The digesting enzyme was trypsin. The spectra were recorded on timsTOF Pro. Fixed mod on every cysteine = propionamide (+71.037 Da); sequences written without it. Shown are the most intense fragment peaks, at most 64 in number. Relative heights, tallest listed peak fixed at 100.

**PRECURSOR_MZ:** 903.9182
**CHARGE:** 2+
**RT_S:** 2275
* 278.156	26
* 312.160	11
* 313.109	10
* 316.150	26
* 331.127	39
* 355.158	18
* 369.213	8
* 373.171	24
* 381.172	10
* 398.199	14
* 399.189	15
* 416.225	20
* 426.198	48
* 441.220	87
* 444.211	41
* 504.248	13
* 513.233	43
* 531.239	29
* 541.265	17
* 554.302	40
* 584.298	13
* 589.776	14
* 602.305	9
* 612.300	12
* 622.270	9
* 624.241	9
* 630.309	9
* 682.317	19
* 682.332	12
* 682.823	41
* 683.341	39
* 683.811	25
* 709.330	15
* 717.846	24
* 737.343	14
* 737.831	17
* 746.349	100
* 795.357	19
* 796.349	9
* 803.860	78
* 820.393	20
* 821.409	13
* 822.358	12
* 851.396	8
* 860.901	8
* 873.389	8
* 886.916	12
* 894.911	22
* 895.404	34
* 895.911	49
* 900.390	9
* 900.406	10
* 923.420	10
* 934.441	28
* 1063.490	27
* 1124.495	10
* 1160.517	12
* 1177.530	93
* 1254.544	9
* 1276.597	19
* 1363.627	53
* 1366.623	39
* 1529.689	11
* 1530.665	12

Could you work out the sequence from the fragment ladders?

The precursor m/z of 903.9182 at charge 2+ translates to a neutral mass of 1805.822 Da.

y ions read from the C-terminal end; the starting point is water plus a proton (19.018):
y2 278.156: +259.138 = perhaps K + M (order unknown)
y3 441.220: +163.064 = Y
y4 554.302: +113.082 = L/I
y5 683.341: +129.039 = E
y6 820.393: +137.052 = H
y7 934.441: +114.048 = N
y8 1063.490: +129.049 = E
y9 1177.530: +114.040 = N
y10 1276.597: +99.067 = V
y11 1363.627: +87.030 = S
How far from the last y ion to MH+? 443.20 = residues not identified by this step

b series, reading in from the N-terminus, initial value a proton (1.007):
b(n) 316.150: +315.143 = residues not identified by this step
b(n) 373.171: +57.021 = G
b(n) 444.211: +71.040 = A
b(n) 531.239: +87.028 = S
b(n) 630.309: +99.070 = V
b(n) 873.389: +243.080 = perhaps D + Q, or E + N (order unknown)
b(n) 1124.495: +251.106 = perhaps H + N (order unknown)
b(n) 1366.623: +242.128 = perhaps E + L/I, or K + N (order unknown)
b(n) 1529.689: +163.066 = Y
Last b ion to whole peptide (MH+, less water): 259.13 = perhaps K + M (order unknown)

The steps fix {315.143}GASVNENHELY{259.138}, where a mass stands for residues that they leave open. L is written for L/I.

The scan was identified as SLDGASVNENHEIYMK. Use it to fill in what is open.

315.143 = SLD (calculated 315.143)
259.138 = MK (calculated 259.135)
Calculated mass 1805.825 Da; observed 1805.822 Da.

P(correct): 0.99
Matched peaks:
* 746.349 = y13 2+
* 1177.530 = y9
* 441.220 = y3
* 803.860 = y14 2+
* 1363.627 = y11
* 895.911 = prec-NH3 2+ M+1
* 426.198 = b5-H2O
* 513.233 = b6-H2O
* 444.211 = b5
* 554.302 = y4
* 1366.623 = b13
* 331.127 = internal-DGAS
* 683.341 = y5
* 895.404 = prec-NH3 2+
* 531.239 = b6
* 934.441 = y7
* 1063.490 = y8
* 278.156 = y2
* 316.150 = b3
* 683.811 = b13 2+
* 717.846 = y12 2+
* 373.171 = b4
* 894.911 = prec-H2O 2+
* 820.393 = y6
* 1276.597 = y10
* 682.317 = y11 2+
* 795.357 = y14-NH3 2+
* 355.158 = b4-H2O
* 737.831 = y13-NH3 2+
* 709.330 = y12-NH3 2+
* 737.343 = y13-H2O 2+
* 1160.517 = y9-NH3
* 612.300 = b7-H2O
* 822.358 = b15-NH3 2+
* 1529.689 = b14
* 1124.495 = b11
* 630.309 = b7
* 873.389 = b9
* 851.396 = y15-H2O 2+